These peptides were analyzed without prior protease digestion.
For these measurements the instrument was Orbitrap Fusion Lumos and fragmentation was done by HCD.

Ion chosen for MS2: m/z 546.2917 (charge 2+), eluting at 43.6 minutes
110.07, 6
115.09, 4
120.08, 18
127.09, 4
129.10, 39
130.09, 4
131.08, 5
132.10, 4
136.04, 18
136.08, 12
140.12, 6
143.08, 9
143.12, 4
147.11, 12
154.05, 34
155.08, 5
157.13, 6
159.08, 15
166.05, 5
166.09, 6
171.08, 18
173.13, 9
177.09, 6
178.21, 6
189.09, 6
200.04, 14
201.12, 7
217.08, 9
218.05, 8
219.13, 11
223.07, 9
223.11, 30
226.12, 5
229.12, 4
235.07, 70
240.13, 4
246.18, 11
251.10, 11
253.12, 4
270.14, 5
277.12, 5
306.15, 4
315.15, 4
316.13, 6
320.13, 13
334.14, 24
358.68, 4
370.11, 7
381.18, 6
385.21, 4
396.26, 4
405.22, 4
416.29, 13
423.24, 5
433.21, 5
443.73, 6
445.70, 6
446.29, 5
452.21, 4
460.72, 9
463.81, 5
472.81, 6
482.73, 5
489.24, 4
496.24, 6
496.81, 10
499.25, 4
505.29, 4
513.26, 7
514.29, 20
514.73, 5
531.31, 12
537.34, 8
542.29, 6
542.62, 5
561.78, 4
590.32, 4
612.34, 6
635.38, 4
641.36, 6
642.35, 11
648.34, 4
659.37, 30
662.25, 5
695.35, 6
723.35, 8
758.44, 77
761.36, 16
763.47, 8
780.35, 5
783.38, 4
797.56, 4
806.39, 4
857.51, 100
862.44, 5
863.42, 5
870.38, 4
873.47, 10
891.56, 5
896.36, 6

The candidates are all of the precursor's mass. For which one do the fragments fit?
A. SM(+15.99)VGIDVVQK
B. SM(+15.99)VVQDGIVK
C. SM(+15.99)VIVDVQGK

The answer is SM(+15.99)VVQDGIVK, option B.

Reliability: confident, 99%
Identified fragments: y_1-H2O at 129.10, y_1-NH3 at 130.09, y_1 at 147.11, b_2-CH4SO at 171.08, b_2 at 235.07, y_2 at 246.18, b_3-CH4SO at 270.14, a_3 at 306.15, b_3-H2O at 316.13, b_3 at 334.14, internal DGIV at 385.21, a_4 at 405.22, y_4 at 416.29, b_4 at 433.21, p-CH4SO++ at 514.29, y_5 at 531.31, y_6-H2O at 641.36, y_6-NH3 at 642.35, y_6 at 659.37, y_7 at 758.44, y_8 at 857.51